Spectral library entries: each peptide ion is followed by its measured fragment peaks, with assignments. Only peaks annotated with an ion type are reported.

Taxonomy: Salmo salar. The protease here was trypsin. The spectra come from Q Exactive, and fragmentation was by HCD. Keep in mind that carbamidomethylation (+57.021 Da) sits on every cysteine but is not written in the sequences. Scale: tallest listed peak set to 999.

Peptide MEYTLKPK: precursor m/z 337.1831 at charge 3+
> 129.102 999 "y1-H2O";
> 244.166 707 "y2";
> 104.053 571 "M immonium";
> 136.076 528 "Y immonium";
> 265.118 311 "internal YT";
> 247.108 288 "internal YT-H2O";
> 226.155 277 "y2-H2O";
> 372.261 189 "y3";
> 147.113 188 "y1";
> 586.393 171 "y5";
> 130.086 108 "y1-NH3";
> 485.344 105 "y4";
> 233.096 90 "a2";
> 102.055 86 "E immonium";
> 430.747 85 "y7-H2O++";
> 215.139 84 "internal TL";
> 187.144 76 "internal TL-CO";
> 354.251 64 "y3-H2O";
> 261.090 63 "b2";
> 237.122 58 "internal YT-CO";
> 293.699 56 "y5++";
> 242.186 51 "internal LK";
> 275.101 51 "internal EY-H2O";
> 227.138 41 "y2-NH3";
> 375.230 39 "y6++";
> 355.235 27 "y3-NH3";
> 293.112 25 "internal EY";
> 101.108 25 "K immonium";
> 284.694 22 "y5-H2O++"
Chance of being right: 0.99

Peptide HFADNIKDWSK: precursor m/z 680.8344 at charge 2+
> 110.072 999 "H immonium";
> 285.135 620 "b2";
> 257.140 609 "a2";
> 129.103 253 "y1-H2O";
> 1076.537 230 "y9";
> 234.145 208 "y2";
> 120.081 171 "F immonium";
> 338.161 166 "b3-H2O";
> 147.113 161 "y1";
> 420.226 139 "y3";
> 698.327 137 "b6";
> 159.092 115 "W immonium";
> 130.086 113 "y1-NH3";
> 301.114 107 "internal ADN";
> 535.250 94 "y4";
> 663.344 92 "y5";
> 216.135 88 "y2-H2O";
> 1223.601 70 "y10";
> 585.243 66 "b5";
> 670.331 49 "a6";
> 414.200 49 "internal ADNI";
> 612.303 47 "y10++";
> 471.202 39 "b4";
> 941.440 36 "b8";
> 890.468 35 "y7";
> 274.120 34 "internal WS";
> 672.334 31 "p-NH3++";
> 462.222 30 "b8-H2O++";
> 568.212 30 "b5-NH3";
> 671.828 29 "p-H2O++";
> 244.129 27 "internal KD";
> 645.335 25 "y5-H2O"
Chance of being right: 0.99

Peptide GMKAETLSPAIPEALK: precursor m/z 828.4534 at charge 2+
> 129.102 999 "y1-H2O";
> 557.329 782 "y5";
> 388.201 268 "b4";
> 298.139 248 "internal PEA";
> 838.503 239 "y8";
> 925.535 192 "y9";
> 147.113 170 "y1";
> 331.235 132 "y3";
> 411.222 122 "internal AIPE";
> 517.244 114 "b5";
> 227.103 111 "internal PE";
> 370.189 110 "b4-H2O";
> 260.197 106 "y2";
> 130.086 96 "y1-NH3";
> 1038.612 72 "y10";
> 1268.691 66 "y12";
> 1339.728 66 "y13";
> 256.129 62 "internal SPA";
> 1139.665 62 "y11";
> 618.294 60 "b6";
> 161.074 57 "a2";
> 731.371 56 "b7";
> 369.214 53 "internal LSPA";
> 169.097 48 "internal PA";
> 215.139 48 "internal TL";
> 818.399 43 "b8";
> 317.162 41 "b3";
> 284.123 40 "internal AET-H2O";
> 713.362 39 "b7-H2O";
> 1099.567 35 "b11";
> 734.919 35 "y14++ isotope";
> 800.389 33 "b8-H2O";
> 670.415 33 "y6";
> 734.413 30 "y14++";
> 329.183 30 "internal KAE";
> 201.087 28 "internal AE";
> 539.314 28 "y5-H2O";
> 189.069 27 "b2";
> 260.142 27 "internal MK";
> 302.136 27 "internal AET"
Chance of being right: 0.99

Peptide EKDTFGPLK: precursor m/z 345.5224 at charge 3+
> 120.081 999 "F immonium";
> 414.270 317 "y4";
> 155.081 269 "internal GP";
> 147.113 246 "y1";
> 129.102 220 "y1-H2O";
> 179.128 173 "y3++";
> 127.086 160 "internal GP-CO";
> 456.208 142 "b4-H2O";
> 357.249 135 "y3";
> 130.086 116 "y1-NH3";
> 260.196 112 "y2";
> 183.149 112 "internal PL-CO";
> 240.134 82 "b2-H2O";
> 355.160 71 "b3-H2O";
> 207.639 57 "y4++";
> 268.165 54 "internal GPL";
> 211.144 52 "internal PL";
> 373.170 32 "b3";
> 242.185 26 "y2-H2O";
> 189.087 22 "internal DT-CO";
> 102.055 19 "a1";
> 258.144 19 "b2";
> 217.081 17 "internal DT";
> 561.335 16 "y5";
> 474.221 15 "b4";
> 396.260 14 "y4-H2O"
Chance of being right: 0.99